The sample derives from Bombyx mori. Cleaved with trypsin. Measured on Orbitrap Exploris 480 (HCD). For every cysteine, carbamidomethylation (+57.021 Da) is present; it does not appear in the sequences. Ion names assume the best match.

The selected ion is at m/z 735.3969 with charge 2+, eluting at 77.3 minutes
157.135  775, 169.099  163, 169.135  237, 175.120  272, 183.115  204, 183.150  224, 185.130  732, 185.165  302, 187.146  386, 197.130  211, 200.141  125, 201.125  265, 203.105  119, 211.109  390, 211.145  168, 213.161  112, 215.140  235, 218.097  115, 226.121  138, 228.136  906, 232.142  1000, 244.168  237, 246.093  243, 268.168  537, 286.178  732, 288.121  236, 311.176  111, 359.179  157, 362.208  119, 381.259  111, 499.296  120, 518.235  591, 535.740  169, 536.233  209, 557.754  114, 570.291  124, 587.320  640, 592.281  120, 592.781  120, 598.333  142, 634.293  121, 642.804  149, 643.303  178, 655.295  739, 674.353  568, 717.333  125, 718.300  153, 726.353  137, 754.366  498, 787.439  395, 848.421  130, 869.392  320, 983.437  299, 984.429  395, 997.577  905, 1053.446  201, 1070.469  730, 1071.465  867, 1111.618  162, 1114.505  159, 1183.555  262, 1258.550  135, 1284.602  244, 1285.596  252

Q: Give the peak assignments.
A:
* 362.208 = y3+ +TNK
* 587.320 = y5+ +PQ
* 674.353 = y6+ +S
* 787.439 = y7+ +I
* 997.577 = y9+ +PI
* 499.296 = y9++
* 1111.618 = y10+ +N
* 228.136 = b2+ +IN
* 359.179 = b3+ +M
* 570.291 = y5-NH3+
* 211.109 = b2-NH3+
* 200.141 = a2+

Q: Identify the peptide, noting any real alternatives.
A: INMNPIISPQTNK (0.99)

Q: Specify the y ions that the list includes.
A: y3, y5, y6, y7, y9 and y10.

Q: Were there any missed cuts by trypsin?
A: No, none.

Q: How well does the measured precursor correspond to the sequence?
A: Against the calculated m/z of 735.3927, the error is +5.7 ppm.

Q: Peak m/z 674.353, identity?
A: Identity of m/z 674.353: y6+ - the last 6 residues (SPQTNK), charge 1+.